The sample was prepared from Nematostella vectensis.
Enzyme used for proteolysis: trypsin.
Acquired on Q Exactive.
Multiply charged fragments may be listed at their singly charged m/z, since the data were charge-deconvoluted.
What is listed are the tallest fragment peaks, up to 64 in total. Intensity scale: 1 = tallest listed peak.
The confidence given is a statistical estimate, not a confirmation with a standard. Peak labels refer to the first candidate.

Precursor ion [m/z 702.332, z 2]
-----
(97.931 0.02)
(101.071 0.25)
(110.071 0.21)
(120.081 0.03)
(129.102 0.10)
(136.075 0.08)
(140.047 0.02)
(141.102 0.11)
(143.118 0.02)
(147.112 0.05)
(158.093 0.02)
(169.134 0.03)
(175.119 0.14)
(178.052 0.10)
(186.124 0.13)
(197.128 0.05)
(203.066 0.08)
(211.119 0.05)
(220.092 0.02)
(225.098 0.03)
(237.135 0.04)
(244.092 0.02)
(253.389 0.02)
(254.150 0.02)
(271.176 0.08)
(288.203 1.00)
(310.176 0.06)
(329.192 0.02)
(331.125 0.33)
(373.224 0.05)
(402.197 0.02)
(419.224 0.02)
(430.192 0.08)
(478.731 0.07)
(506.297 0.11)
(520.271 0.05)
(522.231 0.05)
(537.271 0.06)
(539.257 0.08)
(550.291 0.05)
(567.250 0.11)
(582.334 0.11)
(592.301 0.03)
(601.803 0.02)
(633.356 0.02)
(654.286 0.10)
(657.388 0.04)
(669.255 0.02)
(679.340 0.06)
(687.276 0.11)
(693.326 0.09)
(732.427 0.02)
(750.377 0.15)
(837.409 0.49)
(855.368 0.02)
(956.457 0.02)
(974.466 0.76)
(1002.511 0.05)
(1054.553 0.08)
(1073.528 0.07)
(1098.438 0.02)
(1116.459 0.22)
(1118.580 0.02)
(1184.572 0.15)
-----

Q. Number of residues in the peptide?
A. 12 amino acid residues.

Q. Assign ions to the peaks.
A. 175.119 -> y1+ +R; 288.203 -> y2+ +L; 679.340 -> y5+ +EFD; 750.377 -> y6+ +A; 837.409 -> y7+ +S; 974.466 -> y8+ +H; 1073.528 -> y9+ +V; 537.271 -> y9++; 203.066 -> b2+ +SD; 331.125 -> b3+ +Q; 430.192 -> b4+ +V; 567.250 -> b5+ +H; 654.286 -> b6+ +S; 1116.459 -> b10+; 158.093 -> y1-NH3+; 271.176 -> y2-NH3+; 956.457 -> y8-H2O+; 478.731 -> y8-H2O++; 1184.572 -> y10-NH3+; 592.301 -> y10-H2O++; 1098.438 -> b10-H2O+; 402.197 -> a4+; 539.257 -> a5+; 693.326 -> parent-H2O++; 225.098 -> int(HS); 237.135 -> int(VH); 244.092 -> int(DQ); 101.071 -> imm. Q; 110.071 -> imm. H; 120.081 -> imm. F

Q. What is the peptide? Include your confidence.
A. {"SDQVHSAEFDLR": "firm, 99%"}